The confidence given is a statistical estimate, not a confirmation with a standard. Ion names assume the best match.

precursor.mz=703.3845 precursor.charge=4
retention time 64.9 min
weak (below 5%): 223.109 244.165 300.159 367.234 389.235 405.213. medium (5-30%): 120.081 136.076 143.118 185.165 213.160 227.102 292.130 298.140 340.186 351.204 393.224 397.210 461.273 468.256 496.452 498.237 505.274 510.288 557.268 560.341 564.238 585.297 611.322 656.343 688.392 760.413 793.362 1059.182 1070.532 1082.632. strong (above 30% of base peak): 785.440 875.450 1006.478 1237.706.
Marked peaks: 785.44 = y7 | 1237.71 = y11 | 1070.53 = b11 | 688.39 = y6 | 340.19 = int PEI | 136.08 = Y immonium | 393.22 = y7 2+ | 397.21 = int PAEV | 143.12 = a2 | 298.14 = int PAE | 405.21 = int IYQ | 300.16 = b3 | 389.24 = y3
Interpretation: GIESVEGVEAVIYQVPEILPAEVLEK 60%
Neutral mass: 2809.509 Da

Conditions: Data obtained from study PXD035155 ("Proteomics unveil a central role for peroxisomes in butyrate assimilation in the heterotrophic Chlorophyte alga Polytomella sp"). The sample was obtained from Polytomella sp. SAG 198.80. Conditions of this sample: strain: SAG 198.80; material: cells; medium: HBP medium with butyrate (1 gC/L); time: exponential growth phase. Proteolysis was carried out with trypsin. The experiment used Q Exactive HF as its mass spectrometer.